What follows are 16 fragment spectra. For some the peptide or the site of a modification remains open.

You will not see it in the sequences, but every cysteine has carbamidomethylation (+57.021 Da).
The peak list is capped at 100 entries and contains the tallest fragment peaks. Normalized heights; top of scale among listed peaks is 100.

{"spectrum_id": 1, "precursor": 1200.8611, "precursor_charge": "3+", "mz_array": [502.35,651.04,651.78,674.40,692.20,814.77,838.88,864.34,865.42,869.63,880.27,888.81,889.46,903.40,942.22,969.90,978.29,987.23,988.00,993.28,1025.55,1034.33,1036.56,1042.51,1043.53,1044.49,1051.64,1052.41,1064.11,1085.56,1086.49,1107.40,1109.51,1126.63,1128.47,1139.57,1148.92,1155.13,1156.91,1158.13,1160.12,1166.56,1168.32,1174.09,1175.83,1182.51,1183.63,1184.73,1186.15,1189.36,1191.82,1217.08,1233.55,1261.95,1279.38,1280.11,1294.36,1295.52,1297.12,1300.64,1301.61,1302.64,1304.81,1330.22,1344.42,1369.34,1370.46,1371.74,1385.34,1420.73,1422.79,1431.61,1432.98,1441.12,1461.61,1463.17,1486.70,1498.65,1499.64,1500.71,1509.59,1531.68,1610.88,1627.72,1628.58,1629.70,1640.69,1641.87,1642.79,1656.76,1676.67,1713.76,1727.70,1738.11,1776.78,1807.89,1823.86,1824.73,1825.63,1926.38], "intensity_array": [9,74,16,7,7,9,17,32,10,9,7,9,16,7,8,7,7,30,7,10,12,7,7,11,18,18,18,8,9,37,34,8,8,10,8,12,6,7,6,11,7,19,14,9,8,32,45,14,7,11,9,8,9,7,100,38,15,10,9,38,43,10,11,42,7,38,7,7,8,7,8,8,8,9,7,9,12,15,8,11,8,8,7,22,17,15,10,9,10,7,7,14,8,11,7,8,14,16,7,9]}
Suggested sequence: no reliable match

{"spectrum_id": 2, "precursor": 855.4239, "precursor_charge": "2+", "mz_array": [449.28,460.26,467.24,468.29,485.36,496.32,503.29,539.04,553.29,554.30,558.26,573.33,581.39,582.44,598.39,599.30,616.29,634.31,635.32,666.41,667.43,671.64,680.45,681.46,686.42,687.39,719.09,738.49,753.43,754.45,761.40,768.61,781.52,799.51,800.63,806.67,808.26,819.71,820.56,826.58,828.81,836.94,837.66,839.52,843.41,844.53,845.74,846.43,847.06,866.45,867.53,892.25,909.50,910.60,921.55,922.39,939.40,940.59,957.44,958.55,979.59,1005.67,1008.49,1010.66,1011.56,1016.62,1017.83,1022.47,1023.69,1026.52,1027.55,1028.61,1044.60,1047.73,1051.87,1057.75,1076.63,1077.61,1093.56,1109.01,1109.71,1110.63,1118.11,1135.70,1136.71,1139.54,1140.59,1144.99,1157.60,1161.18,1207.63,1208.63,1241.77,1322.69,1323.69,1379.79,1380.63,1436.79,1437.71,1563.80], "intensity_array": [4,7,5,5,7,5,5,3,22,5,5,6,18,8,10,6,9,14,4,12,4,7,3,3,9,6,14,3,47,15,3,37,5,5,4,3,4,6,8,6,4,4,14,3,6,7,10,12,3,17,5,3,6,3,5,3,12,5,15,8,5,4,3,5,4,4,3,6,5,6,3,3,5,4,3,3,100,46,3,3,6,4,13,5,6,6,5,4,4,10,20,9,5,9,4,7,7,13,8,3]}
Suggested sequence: EMLEMM[+15.9949]IPHPPLQK, probability 50%; alternatively other, probability 50%
Assignments: y4 485.36 | b4 503.29 | y5 582.44 | b5-H2O 616.29 | b5 634.31 | b5 iso1 635.32 | a6 753.43 | y7-NH3 799.51 | precursor-H2O++ 846.43 | a7 866.45 | y9 1076.63 | y9 iso1 1077.61 | y10 1207.63 | y10 iso1 1208.63 | b11 1322.69 | b11 iso1 1323.69

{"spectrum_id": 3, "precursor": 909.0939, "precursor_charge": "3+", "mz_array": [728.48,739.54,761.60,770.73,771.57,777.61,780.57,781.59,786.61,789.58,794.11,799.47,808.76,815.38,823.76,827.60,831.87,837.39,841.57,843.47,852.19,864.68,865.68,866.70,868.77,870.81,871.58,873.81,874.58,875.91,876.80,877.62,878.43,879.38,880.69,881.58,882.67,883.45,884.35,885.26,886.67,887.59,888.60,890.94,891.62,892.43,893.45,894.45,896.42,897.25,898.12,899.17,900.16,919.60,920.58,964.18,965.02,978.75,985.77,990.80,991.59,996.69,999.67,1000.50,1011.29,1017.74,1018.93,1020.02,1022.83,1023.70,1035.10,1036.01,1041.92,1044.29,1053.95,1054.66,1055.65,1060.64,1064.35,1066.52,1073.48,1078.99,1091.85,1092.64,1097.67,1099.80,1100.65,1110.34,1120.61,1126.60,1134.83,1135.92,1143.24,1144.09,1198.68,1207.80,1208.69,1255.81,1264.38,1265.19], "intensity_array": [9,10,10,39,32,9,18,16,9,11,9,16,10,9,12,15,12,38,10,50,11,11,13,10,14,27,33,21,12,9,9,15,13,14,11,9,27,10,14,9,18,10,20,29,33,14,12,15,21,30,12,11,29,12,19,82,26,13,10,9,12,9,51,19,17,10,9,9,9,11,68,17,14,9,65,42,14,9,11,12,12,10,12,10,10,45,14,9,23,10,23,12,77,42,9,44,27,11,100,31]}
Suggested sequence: VVLESEAASVYCQYMYLEEDKAK, probability 95%
PTMs: only the fixed ones
Molecular formula: C120H185N27O41S2
Backbone bonds with an ion: 10 of 22
Stretches of unproven order: V10-Y11, C12-Y14, M15-K23
Assignments: b7 728.48 | y12++ 789.58 | b8 799.47 | y14++ 920.58 | y15++ 964.18 | y16++ 999.67 | y17++ 1035.10 | y18++ 1099.80 | y9 1126.60 | y19++ 1143.24 | y20++ 1207.80 | y21++ 1264.38

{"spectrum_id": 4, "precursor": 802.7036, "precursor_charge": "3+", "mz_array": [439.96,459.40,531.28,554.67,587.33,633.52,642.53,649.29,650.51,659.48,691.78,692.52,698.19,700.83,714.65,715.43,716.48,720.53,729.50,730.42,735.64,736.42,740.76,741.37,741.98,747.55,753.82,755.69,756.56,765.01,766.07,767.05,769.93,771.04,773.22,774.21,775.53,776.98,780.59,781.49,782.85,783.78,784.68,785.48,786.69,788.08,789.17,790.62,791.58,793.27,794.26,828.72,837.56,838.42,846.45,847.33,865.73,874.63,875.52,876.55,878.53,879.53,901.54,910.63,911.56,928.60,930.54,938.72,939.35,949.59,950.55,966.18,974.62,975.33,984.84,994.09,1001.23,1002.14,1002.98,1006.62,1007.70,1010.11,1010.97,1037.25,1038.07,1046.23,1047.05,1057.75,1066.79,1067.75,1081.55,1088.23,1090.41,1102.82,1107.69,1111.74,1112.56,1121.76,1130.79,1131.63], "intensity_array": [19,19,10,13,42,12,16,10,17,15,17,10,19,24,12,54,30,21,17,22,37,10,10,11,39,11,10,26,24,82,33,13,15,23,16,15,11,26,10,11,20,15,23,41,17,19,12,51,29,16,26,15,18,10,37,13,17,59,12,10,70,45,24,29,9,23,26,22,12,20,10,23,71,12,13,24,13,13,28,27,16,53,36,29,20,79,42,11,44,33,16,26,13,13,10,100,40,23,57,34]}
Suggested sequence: ALMSQQNGHSDETGAYQQALQK as its M+1 isotope, probability 75%; alternatively other, probability 25%
Assignments: y4 459.40 | b5 531.28 | y5 587.33 | b6 659.48 | y6 715.43 | y6 iso1 716.48 | y7 878.53 | y7 iso1 879.53 | y8 949.59 | y8 iso1 950.55 | y9 1006.62 | y9 iso1 1007.70 | y10 1107.69

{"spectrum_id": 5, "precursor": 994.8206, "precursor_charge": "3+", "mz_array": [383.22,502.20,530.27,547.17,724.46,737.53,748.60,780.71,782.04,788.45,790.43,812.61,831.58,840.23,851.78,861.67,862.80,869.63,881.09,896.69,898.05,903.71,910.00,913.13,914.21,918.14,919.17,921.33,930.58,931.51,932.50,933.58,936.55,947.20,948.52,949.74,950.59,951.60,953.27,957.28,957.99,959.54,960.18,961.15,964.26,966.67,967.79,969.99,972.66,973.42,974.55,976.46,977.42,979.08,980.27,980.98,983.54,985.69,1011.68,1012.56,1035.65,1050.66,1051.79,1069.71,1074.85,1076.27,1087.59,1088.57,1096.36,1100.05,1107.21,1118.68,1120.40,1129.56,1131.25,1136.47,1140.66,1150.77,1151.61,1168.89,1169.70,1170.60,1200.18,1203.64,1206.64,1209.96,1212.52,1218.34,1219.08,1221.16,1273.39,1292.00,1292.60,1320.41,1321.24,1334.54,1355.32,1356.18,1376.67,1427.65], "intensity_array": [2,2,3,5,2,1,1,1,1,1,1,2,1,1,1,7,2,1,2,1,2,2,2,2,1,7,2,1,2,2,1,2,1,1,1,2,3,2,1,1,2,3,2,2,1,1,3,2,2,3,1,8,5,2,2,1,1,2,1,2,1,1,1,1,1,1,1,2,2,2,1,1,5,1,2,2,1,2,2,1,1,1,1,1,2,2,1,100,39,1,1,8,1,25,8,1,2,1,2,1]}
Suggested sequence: no peptide assigned

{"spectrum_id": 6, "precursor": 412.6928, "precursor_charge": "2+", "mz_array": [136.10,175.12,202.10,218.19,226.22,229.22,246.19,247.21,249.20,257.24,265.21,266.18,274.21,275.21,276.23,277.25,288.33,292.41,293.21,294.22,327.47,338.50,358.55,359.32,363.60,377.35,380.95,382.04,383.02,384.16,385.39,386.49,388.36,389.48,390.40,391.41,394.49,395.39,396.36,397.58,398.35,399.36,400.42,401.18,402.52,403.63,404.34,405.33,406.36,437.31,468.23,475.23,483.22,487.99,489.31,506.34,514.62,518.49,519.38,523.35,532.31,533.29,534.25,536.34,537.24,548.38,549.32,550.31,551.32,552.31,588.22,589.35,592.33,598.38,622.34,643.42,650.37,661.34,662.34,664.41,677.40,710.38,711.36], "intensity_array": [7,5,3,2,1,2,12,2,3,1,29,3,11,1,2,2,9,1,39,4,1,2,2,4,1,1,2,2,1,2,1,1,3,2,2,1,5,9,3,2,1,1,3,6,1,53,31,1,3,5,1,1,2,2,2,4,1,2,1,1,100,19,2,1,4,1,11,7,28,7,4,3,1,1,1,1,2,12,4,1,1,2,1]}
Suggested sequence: no confident match

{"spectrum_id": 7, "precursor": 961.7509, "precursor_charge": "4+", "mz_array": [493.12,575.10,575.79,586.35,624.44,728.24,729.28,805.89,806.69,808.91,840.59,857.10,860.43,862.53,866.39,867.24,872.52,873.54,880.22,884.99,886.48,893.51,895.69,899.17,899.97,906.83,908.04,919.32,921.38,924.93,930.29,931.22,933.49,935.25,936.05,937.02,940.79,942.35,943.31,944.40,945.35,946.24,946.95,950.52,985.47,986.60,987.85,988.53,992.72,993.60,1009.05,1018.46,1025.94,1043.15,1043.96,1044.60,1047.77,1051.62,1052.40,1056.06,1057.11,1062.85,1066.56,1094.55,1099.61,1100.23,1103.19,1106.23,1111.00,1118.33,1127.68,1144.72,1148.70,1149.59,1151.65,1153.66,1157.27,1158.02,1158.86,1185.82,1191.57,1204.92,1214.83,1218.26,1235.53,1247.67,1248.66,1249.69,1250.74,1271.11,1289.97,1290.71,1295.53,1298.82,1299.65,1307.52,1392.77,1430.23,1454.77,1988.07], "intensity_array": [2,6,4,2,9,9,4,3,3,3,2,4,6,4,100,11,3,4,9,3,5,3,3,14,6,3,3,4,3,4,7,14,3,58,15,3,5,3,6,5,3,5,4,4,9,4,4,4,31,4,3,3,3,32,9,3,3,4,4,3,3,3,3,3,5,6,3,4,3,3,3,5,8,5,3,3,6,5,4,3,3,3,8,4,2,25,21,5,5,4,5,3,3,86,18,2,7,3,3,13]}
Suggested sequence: none found

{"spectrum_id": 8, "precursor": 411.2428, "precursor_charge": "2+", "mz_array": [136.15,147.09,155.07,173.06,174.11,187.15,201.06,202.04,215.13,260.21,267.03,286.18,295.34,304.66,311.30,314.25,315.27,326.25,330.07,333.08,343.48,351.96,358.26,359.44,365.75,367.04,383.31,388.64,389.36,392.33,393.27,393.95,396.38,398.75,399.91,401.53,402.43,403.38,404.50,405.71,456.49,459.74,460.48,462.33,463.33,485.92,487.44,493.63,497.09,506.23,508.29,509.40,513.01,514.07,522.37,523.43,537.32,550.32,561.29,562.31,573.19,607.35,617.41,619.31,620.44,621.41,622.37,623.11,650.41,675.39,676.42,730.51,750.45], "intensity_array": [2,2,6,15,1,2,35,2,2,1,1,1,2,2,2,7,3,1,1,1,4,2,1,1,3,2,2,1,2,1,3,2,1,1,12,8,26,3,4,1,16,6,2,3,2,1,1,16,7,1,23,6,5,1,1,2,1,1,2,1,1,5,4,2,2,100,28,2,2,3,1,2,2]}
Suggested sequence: AEITFLK, probability 55%; alternatively other, probability 45%
Assignments: y1 147.09 | a2 173.06 | b2 201.06 | b3 314.25 | precursor-H2O++ 402.43 | y4 508.29 | y4 iso1 509.40 | y5 621.41 | y5 iso1 622.37 | b6 675.39 | b6 iso1 676.42

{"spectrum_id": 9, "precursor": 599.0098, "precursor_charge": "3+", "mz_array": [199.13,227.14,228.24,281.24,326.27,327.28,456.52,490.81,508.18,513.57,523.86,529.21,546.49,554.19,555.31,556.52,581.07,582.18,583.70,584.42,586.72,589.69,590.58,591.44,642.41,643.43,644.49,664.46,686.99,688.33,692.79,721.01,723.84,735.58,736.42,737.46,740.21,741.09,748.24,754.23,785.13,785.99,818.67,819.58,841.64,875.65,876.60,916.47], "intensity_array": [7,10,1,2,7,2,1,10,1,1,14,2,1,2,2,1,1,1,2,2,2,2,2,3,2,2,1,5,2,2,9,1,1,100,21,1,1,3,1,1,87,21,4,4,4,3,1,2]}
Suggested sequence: no reliable match

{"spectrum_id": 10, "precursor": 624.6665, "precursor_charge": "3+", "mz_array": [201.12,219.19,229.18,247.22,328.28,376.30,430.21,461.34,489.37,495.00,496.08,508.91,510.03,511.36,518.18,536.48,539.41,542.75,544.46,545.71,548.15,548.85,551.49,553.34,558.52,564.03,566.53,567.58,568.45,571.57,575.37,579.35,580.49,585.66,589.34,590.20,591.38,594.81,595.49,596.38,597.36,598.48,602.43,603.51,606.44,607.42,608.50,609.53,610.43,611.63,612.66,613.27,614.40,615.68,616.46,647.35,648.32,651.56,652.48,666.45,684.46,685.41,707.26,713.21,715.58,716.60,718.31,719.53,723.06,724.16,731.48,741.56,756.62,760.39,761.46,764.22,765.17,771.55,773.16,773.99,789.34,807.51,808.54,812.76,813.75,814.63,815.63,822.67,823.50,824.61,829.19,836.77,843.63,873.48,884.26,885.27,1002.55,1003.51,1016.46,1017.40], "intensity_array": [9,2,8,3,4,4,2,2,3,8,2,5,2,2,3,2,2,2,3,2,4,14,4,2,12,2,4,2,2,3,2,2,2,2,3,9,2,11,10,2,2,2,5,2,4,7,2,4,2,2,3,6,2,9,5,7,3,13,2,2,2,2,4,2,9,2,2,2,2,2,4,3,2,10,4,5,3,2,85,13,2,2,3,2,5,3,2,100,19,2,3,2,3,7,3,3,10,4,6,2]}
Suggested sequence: DLVDQLSLTDHVTFLR, probability 95%
PTMs: none
Molecular formula: C83H134N22O27
Backbone bonds with an ion: 5 of 15
Stretches of unproven order: D1-L2, S7-R16
Assignments: a2 201.12 | b2 229.18 | b3 328.28 | y14+++ 548.85 | y10++ 594.81 | y11++ 651.56 | b6 684.46 | y12++ 715.58 | y13++ 773.16 | y14++ 822.67

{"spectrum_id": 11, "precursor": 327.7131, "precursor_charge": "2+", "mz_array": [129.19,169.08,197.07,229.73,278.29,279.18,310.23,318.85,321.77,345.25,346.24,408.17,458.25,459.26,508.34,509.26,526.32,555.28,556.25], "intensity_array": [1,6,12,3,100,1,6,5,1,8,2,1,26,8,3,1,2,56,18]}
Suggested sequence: no reliable match

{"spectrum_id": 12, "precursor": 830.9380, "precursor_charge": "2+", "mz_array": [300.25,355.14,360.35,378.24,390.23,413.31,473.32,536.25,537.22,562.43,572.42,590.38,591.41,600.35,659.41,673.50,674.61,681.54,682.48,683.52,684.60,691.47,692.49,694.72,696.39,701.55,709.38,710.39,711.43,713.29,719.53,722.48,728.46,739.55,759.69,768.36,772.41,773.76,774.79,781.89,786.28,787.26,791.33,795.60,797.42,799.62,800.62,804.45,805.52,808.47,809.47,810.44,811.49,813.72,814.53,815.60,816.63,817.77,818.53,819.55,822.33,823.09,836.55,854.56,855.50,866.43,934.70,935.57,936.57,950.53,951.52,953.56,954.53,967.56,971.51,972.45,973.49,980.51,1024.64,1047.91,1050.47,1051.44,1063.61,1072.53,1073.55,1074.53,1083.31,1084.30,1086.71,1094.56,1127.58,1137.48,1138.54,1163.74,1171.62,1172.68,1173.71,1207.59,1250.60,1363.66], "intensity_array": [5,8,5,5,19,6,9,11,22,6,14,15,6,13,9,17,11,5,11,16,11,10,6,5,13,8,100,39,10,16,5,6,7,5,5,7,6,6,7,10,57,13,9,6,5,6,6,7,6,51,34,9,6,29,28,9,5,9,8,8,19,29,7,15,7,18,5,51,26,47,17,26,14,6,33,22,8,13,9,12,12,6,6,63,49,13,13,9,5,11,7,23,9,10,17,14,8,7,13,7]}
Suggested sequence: unassigned

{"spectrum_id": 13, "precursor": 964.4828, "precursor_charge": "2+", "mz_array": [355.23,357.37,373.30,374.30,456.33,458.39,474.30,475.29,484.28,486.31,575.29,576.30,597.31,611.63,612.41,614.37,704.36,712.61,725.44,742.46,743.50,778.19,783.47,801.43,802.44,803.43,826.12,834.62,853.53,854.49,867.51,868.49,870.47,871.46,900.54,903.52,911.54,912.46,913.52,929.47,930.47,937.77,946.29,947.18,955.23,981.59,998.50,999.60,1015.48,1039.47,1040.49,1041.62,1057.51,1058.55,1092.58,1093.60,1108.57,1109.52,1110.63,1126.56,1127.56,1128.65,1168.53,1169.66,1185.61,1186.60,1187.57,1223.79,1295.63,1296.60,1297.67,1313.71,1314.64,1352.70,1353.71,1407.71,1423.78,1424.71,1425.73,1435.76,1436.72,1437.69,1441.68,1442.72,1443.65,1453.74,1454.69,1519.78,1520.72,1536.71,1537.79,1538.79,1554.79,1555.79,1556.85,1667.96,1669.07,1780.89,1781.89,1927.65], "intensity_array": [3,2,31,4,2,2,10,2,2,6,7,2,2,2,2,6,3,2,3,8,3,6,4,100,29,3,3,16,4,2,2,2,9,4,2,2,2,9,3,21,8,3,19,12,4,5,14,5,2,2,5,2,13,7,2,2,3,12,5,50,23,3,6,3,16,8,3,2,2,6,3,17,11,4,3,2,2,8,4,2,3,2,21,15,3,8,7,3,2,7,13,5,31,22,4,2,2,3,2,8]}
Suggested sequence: unassigned

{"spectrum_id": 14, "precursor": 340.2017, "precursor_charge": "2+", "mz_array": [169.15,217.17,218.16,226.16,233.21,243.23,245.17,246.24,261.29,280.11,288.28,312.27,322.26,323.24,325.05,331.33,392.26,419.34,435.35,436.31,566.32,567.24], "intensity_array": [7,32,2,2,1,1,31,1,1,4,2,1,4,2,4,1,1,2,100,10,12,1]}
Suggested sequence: no peptide assigned

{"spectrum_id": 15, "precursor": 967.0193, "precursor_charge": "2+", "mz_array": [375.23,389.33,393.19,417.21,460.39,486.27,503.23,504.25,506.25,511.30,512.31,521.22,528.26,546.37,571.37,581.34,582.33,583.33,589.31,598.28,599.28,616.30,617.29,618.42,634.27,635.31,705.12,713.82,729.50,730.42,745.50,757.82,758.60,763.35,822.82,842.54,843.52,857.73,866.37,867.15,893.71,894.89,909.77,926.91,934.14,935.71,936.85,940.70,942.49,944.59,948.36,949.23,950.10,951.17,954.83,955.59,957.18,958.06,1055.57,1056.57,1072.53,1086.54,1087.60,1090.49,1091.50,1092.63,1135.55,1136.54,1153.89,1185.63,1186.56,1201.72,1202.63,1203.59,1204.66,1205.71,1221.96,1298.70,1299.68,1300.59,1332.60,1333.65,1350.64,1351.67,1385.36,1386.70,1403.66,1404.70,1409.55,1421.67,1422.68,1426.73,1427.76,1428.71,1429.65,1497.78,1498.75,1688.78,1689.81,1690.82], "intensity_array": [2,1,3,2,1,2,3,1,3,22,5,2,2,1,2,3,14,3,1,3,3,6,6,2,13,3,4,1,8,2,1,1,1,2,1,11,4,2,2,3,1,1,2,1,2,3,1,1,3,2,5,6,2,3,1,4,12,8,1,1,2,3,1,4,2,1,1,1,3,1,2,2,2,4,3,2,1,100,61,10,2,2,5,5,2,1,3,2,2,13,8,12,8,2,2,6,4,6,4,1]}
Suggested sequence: no confident match

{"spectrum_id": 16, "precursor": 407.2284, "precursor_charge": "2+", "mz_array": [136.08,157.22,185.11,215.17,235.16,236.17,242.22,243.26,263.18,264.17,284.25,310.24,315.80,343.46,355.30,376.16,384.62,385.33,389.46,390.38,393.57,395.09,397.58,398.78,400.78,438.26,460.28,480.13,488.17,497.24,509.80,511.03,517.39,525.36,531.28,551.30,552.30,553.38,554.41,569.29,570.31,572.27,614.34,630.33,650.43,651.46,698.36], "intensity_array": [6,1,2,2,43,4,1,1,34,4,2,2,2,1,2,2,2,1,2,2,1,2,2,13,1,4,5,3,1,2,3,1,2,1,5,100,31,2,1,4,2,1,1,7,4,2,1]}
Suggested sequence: no reliable match

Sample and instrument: The origin of the sample is Magallana gigas. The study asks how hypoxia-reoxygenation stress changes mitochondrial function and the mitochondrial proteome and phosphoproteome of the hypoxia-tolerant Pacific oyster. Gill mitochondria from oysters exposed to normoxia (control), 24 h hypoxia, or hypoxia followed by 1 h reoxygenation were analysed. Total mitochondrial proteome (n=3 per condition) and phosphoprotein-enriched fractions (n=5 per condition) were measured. Gill mitochondria isolated; total proteins separated by 1D PAGE and in-gel trypsin digested (LTQ Orbitrap Classic), or phosphoproteins enriched with Pro-Q Diamond, short 1D PAGE cleanup, in-gel digestion, StageTips; C18 nanoLC, data-dependent CID MS/MS on LTQ Orbitrap Velos. Proteins were proteolysed with trypsin. MS2 resolution: low (0.5 m/z tolerance).